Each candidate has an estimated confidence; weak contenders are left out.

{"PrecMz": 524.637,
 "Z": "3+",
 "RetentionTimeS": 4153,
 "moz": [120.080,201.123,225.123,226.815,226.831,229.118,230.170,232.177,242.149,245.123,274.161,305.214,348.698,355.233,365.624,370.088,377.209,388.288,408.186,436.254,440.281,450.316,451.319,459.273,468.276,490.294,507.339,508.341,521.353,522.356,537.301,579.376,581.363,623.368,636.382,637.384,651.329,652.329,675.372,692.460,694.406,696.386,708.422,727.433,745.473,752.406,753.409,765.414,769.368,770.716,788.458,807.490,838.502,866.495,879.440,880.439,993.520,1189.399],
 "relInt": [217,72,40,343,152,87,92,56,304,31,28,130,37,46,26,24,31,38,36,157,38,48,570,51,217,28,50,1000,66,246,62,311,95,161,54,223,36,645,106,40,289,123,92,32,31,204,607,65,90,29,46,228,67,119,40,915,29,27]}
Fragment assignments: 508.34: y2 | 880.44: b5 | 652.33: b3 | 451.32: y1 | 579.38: y3 | 242.15: int(LAG) | 807.49: y5 | 436.25: b1 | 305.21: cleaved tag | 229.12: int(DL) | 201.12: int(DL-CO) | 765.41: b4 | 537.30: b2 | 692.46: y4 | 993.52: b6
Best candidate: [TMTpro]-MTDLDLAGK[TMTpro] (confident, 99%)
Mods: a TMTpro tag on the N-terminus and a TMTpro tag on K9
Chemical formula: C56[13C]14H120N12[15N]4O21S
Theoretical neutral mass: 1570.8886 Da
Share of listed intensity explained: 51%
Bonds covered: 8 of 8
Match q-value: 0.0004
Observed mass: 1570.889 Da

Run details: The sample was digested using trypsin. Acquired on Orbitrap Fusion Lumos.